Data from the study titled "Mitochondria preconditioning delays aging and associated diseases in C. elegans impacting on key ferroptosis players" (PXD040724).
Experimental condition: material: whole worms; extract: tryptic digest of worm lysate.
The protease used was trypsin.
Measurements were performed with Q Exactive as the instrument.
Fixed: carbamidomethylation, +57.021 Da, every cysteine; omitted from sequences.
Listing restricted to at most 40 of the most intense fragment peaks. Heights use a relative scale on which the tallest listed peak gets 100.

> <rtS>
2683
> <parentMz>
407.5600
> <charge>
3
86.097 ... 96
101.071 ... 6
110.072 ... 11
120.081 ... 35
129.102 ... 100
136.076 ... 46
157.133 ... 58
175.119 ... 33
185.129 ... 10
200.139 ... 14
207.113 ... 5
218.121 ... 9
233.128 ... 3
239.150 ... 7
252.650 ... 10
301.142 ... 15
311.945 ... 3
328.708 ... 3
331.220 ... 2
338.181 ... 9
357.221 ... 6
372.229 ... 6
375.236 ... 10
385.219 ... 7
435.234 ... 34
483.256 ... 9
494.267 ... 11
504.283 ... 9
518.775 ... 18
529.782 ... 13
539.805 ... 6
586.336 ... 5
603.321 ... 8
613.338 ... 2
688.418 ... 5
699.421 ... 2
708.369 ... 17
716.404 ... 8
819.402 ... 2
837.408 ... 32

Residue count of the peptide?
Number of residues: 11.

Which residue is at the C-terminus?
Arginine, i.e. R.

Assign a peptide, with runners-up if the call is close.
AIAKEGFESIR (very strong)

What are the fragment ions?
m/z 175.119: y1
m/z 375.236: y3
m/z 504.283: y4
m/z 708.369: y6
m/z 837.408: y7
m/z 483.256: y8²⁺
m/z 518.775: y9²⁺
m/z 185.129: b2
m/z 819.402: y7-H2O
m/z 157.133: a2
m/z 200.139: internal AK
m/z 86.097: immonium L/I
m/z 120.081: immonium F